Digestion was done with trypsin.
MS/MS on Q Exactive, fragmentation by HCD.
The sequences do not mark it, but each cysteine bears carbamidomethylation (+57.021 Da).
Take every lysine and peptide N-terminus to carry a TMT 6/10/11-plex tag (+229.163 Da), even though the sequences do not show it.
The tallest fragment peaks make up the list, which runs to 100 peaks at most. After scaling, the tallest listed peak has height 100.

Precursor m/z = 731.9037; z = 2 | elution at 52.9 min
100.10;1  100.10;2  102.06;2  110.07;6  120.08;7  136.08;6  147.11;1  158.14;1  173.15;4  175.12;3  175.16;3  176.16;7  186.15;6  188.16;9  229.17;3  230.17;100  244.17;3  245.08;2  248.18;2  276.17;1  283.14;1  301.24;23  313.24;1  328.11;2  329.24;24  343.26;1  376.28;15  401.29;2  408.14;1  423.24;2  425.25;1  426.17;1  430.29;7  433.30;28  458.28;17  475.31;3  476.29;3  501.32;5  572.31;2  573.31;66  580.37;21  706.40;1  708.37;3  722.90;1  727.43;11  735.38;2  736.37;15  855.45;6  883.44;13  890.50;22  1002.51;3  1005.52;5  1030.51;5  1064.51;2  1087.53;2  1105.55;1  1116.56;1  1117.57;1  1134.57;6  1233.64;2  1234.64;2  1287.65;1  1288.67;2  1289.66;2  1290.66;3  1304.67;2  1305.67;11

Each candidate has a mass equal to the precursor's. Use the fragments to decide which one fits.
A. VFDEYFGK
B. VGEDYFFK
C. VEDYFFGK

C: VEDYFFGK.

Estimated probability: 0.99
Fragment annotation: 230.17 = whole tag | 573.31 = b(3)+ | 433.30 = y(2)+ | 329.24 = b(1)+ | 301.24 = a(1)+ | 890.50 = y(5)+ | 580.37 = y(3)+ | 458.28 = b(2)+ | 376.28 = y(1)+ | 736.37 = b(4)+ | 883.44 = b(5)+ | 727.43 = y(4)+ | 120.08 = imm. F | 430.29 = a(2)+ | 855.45 = a(5)+ | 136.08 = imm. Y | 1134.57 = y(7)+ | 1005.52 = y(6)+ | 1030.51 = b(6)+ | 708.37 = a(4)+ | 1002.51 = a(6)+ | 245.08 = ED internal | 1087.53 = b(7)+ | 102.06 = imm. E | 1117.57 = y(7)-H2O+ isotope | 408.14 = EDY internal | 722.90 = parent-H2O++ | 1116.56 = y(7)-H2O+ | 426.17 = DYF internal